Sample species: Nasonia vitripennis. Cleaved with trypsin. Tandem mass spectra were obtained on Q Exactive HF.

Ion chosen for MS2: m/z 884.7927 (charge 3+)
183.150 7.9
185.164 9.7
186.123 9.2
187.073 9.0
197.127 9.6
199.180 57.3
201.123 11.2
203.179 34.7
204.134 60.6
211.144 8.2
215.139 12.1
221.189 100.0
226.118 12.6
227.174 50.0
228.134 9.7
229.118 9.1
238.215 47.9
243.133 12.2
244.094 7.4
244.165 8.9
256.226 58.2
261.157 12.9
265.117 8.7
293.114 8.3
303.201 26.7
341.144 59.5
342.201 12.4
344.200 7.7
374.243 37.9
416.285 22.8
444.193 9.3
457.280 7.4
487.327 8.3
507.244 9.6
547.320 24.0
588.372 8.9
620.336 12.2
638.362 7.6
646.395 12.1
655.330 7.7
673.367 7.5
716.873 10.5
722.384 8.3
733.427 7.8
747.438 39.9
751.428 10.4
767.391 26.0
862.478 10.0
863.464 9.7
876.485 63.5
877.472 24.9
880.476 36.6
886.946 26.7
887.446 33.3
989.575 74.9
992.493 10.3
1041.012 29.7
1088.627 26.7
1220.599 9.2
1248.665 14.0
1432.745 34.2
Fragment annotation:
204.134  y_2
303.201  y_3
416.285  y_4
547.320  y_5
646.395  y_6
747.438  y_7
876.485  y_8
989.575  y_9
1088.627  y_10
1248.665  y_11
1432.745  y_13
716.873  y_13++
886.946  y_16++
227.174  b_2
374.243  b_3
487.327  b_4
588.372  b_5
751.428  b_6
880.476  b_7
1220.599  b_10
186.123  y_2-H2O
733.427  b_6-H2O
862.478  b_7-H2O
199.180  a_2
197.127  LT-H2O internal
201.123  TV internal
215.139  LT internal
226.118  PQ internal
243.133  LE internal
261.157  IF internal
265.117  TY internal
293.114  YE internal
341.144  PQD internal
342.201  VLE internal
344.200  VML internal
507.244  LTYE internal
887.446  y_16++ M+1
Likeliest peptide: IIFLTYEPQDPSC(cam)VLETVMLVGK, 0.99
Theoretical neutral mass: 2651.3590 Da; Bond coverage: 17 of 22; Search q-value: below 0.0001